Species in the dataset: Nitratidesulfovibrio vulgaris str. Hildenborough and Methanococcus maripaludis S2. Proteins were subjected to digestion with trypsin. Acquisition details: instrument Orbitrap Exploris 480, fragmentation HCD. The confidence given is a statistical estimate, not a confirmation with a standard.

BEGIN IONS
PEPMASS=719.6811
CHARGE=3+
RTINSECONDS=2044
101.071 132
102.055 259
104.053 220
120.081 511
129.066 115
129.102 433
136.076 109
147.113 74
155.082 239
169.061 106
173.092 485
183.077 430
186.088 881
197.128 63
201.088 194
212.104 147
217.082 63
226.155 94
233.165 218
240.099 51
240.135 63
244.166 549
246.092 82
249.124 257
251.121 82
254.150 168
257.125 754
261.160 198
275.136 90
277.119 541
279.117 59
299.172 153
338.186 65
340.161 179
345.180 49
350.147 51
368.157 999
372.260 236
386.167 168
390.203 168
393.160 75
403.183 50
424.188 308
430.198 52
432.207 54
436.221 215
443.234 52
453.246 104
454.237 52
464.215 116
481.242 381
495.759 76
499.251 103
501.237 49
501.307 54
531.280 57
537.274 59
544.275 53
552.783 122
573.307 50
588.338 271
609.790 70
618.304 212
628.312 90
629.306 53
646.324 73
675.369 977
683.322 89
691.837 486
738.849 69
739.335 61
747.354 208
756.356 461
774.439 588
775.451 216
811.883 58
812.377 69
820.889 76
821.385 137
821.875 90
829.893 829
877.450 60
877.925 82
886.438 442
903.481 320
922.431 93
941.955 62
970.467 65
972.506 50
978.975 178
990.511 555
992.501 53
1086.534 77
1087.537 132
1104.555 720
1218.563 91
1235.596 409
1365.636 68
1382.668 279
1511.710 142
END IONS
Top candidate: EAGQLFEFMNSEVSSEKPK
How sure: almost certain
Other contenders: none in contention
PTMs: none | Theoretical neutral mass: 2156.0096 Da | Error: +5.5 ppm | Share of listed intensity explained: 87% | Backbone bonds with an ion: 16 of 18 | Taxon: Methanococcus maripaludis | Order not shown by the fragments: E1-A2, G3-Q4
Matched peaks:
147.113,y(1)+
244.166,y(2)+
372.260,y(3)+
501.307,y(4)+
588.338,y(5)+
675.369,y(6)+
338.186,y(6)++
774.439,y(7)+
903.481,y(8)+
990.511,y(9)+
495.759,y(9)++
1104.555,y(10)+
552.783,y(10)++
1235.596,y(11)+
618.304,y(11)++
1382.668,y(12)+
691.837,y(12)++
1511.710,y(13)+
756.356,y(13)++
829.893,y(14)++
886.438,y(15)++
978.975,y(17)++
201.088,b(2)+
386.167,b(4)+
499.251,b(5)+
646.324,b(6)+
922.431,b(8)+
129.102,y(1)-H2O+
226.155,y(2)-H2O+
443.234,y(8)-H2O++
972.506,y(9)-H2O+
1086.534,y(10)-H2O+
1087.537,y(10)-NH3+
544.275,y(10)-NH3++
1218.563,y(11)-NH3+
609.790,y(11)-NH3++
1365.636,y(12)-NH3+
683.322,y(12)-NH3++
747.354,y(13)-H2O++
820.889,y(14)-H2O++
821.385,y(14)-NH3++
877.925,y(15)-NH3++
941.955,y(16)-NH3++
970.467,y(17)-NH3++
183.077,b(2)-H2O+
240.099,b(3)-H2O+
368.157,b(4)-H2O+
481.242,b(5)-H2O+
628.312,b(6)-H2O+
102.055,a(1)+
173.092,a(2)+
129.066,int AG
186.088,int GQ
217.082,int SE
233.165,int LF-CO
246.092,int MN
249.124,int FE-CO
251.121,int FM-CO
257.125,int AGQ
261.160,int LF
277.119,int FE
279.117,int FM
299.172,int GQL
345.180,int SEK
390.203,int LFE
393.160,int FMN
403.183,int SEVS
424.188,int FEF
432.207,int SSEK
537.274,int LFEF
101.071,imm. Q
104.053,imm. M
120.081,imm. F